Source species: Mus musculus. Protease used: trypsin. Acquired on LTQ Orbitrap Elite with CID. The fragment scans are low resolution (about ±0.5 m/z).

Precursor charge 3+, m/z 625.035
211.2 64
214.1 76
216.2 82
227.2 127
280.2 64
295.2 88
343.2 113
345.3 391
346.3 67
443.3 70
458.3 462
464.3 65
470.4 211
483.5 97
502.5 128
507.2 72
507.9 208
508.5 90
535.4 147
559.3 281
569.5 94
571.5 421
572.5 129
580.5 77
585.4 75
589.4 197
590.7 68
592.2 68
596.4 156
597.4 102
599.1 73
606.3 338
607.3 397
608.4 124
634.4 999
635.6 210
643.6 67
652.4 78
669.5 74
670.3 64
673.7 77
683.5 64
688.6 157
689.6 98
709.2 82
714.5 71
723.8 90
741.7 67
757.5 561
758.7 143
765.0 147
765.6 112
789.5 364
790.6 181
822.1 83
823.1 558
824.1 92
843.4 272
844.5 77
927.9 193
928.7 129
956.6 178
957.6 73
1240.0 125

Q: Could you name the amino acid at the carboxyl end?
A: Arginine (R).

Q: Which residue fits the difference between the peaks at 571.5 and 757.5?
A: Gap of 186.0 observed, consistent with residue mass 186.1 for tryptophan (W).

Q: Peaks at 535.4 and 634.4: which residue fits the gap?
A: The step is 99.0; valine (V) has residue mass 99.1 and matches it.

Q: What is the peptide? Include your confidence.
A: GRLHAVPSQGLWLLGLR
Conf.: very high, 99%

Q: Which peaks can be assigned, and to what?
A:
214.1	b2
345.3	y3
458.3	y4
502.5	b10^2
535.4	b5
559.3	b11^2
571.5	y5
572.5	y5 M+1
606.3	y16^3
634.4	b6
635.6	b6 M+1
714.5	b7-17
757.5	y6
765.0	b14^2 or y14-18^2
927.9	y8
928.7	y8 M+1
1240.0	y11

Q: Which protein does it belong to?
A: Tripartite motif-containing protein 72 (Trim72, Q1XH17), residues 370 to 386.

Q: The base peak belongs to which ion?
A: The peak at m/z 634.4 is b6: the first 6 residues (GRLHAV), charge 1+.